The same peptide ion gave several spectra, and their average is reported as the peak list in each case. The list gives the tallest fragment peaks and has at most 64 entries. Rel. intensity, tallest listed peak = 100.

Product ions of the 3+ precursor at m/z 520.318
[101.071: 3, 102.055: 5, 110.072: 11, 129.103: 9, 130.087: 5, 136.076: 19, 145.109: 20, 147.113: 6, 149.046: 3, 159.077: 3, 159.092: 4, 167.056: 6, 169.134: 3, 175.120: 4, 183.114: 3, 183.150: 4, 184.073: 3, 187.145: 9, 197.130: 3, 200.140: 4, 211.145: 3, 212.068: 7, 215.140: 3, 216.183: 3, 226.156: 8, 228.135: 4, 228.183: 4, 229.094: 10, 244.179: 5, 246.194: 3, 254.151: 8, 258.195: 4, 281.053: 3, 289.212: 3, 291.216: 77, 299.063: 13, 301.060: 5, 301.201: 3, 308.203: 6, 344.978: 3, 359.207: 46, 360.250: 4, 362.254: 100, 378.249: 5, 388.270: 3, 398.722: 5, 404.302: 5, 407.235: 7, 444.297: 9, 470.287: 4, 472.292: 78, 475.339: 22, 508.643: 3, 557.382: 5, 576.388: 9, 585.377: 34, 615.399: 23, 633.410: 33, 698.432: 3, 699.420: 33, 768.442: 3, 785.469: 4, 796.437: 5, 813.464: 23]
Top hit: (itraq4)-VDLINNLGTIAK(itraq4)
Assignment confidence: secure, 99%
Other possibilities: none
PTMs: an iTRAQ 4-plex tag on the N-terminus and an iTRAQ 4-plex tag on K12
Molecular formula: C64[13C]6H123N17[15N]2O20
Monoisotopic mass: 1557.9334 Da
Intensity explained: 75%
Order not shown by the fragments: none
Assignments: 362.25 y2, 472.29 b3, 291.22 y1, 359.21 b2, 585.38 b4, 699.42 b5, 633.41 y5, 615.40 y5-H2O, 813.46 b6, 475.34 y3, 145.11 tag ion, 229.09 internal NN, 444.30 a3, 576.39 y4, 187.15 internal TI-CO, 308.20 y5-H2O 2+, 557.38 a4, 244.18 b1, 796.44 b6-NH3, 200.14 internal IN-CO, 785.47 a6, 228.14 internal IN, 159.08 internal GT, 216.18 a1, 215.14 internal TI, 197.13 internal TI-H2O

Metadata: The biological material was derived from Plasmodium falciparum. Fragmentation mode: HCD.